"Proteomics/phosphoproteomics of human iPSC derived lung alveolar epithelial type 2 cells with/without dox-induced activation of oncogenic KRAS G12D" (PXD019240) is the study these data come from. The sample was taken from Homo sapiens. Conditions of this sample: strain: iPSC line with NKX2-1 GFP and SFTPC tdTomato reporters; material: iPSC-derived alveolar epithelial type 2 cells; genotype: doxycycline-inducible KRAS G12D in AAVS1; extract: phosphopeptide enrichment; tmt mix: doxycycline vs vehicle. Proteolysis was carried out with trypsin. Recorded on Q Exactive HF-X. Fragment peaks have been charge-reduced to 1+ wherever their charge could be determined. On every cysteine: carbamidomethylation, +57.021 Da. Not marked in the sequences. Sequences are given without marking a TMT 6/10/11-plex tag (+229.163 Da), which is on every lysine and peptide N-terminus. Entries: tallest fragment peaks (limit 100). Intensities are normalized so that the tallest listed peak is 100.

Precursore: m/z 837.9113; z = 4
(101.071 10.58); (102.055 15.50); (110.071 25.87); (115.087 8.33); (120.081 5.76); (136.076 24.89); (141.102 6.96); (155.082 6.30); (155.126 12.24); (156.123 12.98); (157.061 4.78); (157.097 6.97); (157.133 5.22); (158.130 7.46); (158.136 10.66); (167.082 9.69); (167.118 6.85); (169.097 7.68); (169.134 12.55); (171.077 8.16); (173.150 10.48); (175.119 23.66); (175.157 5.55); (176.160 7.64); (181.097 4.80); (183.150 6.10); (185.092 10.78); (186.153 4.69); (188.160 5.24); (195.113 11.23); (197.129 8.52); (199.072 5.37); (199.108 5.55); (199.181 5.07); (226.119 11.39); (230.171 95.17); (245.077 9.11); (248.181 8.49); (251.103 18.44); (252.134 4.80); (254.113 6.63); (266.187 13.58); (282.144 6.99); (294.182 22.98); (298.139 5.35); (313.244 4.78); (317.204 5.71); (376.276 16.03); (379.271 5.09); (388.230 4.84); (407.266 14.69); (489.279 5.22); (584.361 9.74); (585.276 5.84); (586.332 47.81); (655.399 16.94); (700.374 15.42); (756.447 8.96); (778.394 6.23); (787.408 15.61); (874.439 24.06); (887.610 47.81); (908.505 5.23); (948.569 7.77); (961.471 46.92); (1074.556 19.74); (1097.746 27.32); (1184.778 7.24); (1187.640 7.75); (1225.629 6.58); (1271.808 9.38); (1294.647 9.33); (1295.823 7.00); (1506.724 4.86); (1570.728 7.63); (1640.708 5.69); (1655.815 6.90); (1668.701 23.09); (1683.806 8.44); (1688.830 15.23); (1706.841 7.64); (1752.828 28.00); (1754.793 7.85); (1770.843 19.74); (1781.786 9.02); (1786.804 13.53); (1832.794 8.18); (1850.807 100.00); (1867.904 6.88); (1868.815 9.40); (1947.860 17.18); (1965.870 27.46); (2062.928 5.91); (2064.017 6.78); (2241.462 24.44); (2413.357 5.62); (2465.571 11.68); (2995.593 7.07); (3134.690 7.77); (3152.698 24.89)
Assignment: SS[+79.9663]QASQNRHSM[+15.9949]EISPPVLISSSNPTAAAR
Estimated confidence: 55%
Not ruled out: SSQASQNRHS[+79.9663]M[+15.9949]EISPPVLISSSNPTAAAR 20%; SSQAS[+79.9663]QNRHSM[+15.9949]EISPPVLISSSNPTAAAR 15%
Observed mass: 3347.616 Da
Identified fragments, taking the likeliest candidate: [(101.071, "Imm-Q"), (102.055, "Imm-E"), (110.071, "Imm-H"), (175.119, "y1"), (230.171, "intact tag"), (282.144, "int(SPP)"), (294.182, "int(PPV)"), (317.204, "b1"), (388.230, "y4"), (407.266, "int(PPVL)"), (489.279, "y5"), (586.332, "y6"), (700.374, "y7"), (787.408, "y8"), (874.439, "y9"), (961.471, "y10"), (1074.556, "y11"), (1187.640, "y12"), (1294.647, "b10-H3PO4"), (1570.728, "b12-H3PO4"), (1640.708, "a12"), (1668.701, "b12"), (1683.806, "b13-H3PO4"), (1770.843, "b14-H3PO4"), (1781.786, "b13"), (1850.807, "b14-H2O"), (1867.904, "b15-H3PO4"), (1868.815, "b14"), (1947.860, "b15-H2O"), (1965.870, "b15"), (2062.928, "b16"), (2064.017, "b17-H3PO4")]